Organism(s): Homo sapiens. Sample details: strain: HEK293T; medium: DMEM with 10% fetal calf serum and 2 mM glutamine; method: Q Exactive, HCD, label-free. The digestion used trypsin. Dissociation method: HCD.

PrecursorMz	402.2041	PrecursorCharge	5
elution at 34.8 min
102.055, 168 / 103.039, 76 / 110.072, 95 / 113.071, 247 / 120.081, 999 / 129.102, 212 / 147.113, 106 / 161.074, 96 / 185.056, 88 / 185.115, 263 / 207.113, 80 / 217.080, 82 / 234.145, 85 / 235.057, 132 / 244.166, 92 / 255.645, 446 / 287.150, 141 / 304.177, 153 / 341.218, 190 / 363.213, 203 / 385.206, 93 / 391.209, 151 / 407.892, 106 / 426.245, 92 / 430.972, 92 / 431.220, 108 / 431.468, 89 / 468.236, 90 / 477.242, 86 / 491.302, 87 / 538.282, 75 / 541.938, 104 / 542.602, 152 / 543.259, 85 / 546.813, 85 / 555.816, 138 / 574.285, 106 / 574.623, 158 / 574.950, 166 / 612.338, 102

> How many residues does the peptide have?
16 residues long.

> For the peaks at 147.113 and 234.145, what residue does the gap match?
The gap amounts to 87.032; the matching residue is serine (S) at residue mass 87.032.

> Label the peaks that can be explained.
147.113 (y1+) | 234.145 (y2+) | 555.816 (y9++) | 304.177 (b2+) | 391.209 (b3+) | 538.282 (b4+) | 129.102 (y1-H2O+) | 426.245 (y7-NH3++) | 546.813 (y9-H2O++) | 287.150 (b2-NH3+) | 363.213 (a3+) | 102.055 (imm(E)) | 110.072 (imm(H)) | 120.081 (imm(F))

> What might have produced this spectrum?
FRSFDDEEIQKHLQSK, 0.99

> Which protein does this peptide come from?
A-kinase anchor protein 8 (AKAP8, O43823), residues 397 to 412.

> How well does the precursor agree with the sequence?
Taking 402.2044 as the calculated m/z, the error equals -0.8 ppm.